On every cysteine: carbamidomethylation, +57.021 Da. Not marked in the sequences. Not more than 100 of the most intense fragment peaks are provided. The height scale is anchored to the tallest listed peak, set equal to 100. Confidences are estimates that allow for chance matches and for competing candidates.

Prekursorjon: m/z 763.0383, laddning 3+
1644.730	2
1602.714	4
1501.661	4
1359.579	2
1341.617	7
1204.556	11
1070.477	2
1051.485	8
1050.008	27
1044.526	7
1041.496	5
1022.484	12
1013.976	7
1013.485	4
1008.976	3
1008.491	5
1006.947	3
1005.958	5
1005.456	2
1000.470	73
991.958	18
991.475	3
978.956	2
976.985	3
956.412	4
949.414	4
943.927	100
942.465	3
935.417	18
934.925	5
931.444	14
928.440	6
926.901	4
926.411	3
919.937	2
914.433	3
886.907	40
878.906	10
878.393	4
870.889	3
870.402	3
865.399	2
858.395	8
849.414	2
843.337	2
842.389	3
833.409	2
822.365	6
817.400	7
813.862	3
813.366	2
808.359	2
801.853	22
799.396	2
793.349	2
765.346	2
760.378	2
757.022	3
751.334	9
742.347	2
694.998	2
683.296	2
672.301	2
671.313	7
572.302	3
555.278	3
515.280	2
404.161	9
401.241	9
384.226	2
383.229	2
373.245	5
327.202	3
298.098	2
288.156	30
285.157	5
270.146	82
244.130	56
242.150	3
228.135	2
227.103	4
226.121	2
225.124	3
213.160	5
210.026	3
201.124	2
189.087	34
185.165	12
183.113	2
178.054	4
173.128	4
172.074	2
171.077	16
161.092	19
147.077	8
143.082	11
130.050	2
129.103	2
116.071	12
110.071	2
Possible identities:
1. STVINGITCHCINGRLSCPQ (0.90)
Formula: C92H155N31O31S3
Cleavages seen: 16 of 19
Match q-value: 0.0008
Residues whose order the peaks leave open: S1-T2, R15-S17
Peak assignments:
110.071  immonium H
130.050  y1-NH3
147.077  y1
161.092  a2
171.077  b2-H2O
172.074  internal NG
173.128  internal TV-CO
183.113  internal TV-H2O
185.165  internal VI-CO
189.087  b2
201.124  internal TV
213.160  internal VI
226.121  y2-H2O
227.103  y2-NH3
228.135  internal IN
244.130  y2
270.146  b3-H2O
285.157  internal ING
288.156  b3
298.098  internal CH
327.202  internal VIN
373.245  a4
383.229  b4-H2O
384.226  internal VING
401.241  b4
404.161  y3
515.280  b5
555.278  b6-NH3
572.302  b6
671.313  y11^2
751.334  y12^2
757.022  precursor-H2O^3
760.378  y6
799.396  y7-H2O
801.853  y13^2
817.400  y7
833.409  b15-H2O^2
858.395  y14^2
878.393  y15-NH3^2
886.907  y15^2
931.444  y8
934.925  y16-H2O^2
935.417  y16-NH3^2
942.465  b17^2
943.927  y16^2
991.958  y17-NH3^2
1000.470  y17^2
1013.485  b18-H2O^2
1013.976  b18-NH3^2
1022.484  b18^2
1041.496  y18-NH3^2
1044.526  y9
1050.008  y18^2
1204.556  y10
1341.617  y11
1501.661  y12

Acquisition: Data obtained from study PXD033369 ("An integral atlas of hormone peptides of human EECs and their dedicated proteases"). The sample material stems from Homo sapiens. Digestion: none; peptides measured without protease treatment. Which instrument? Orbitrap Exploris 480.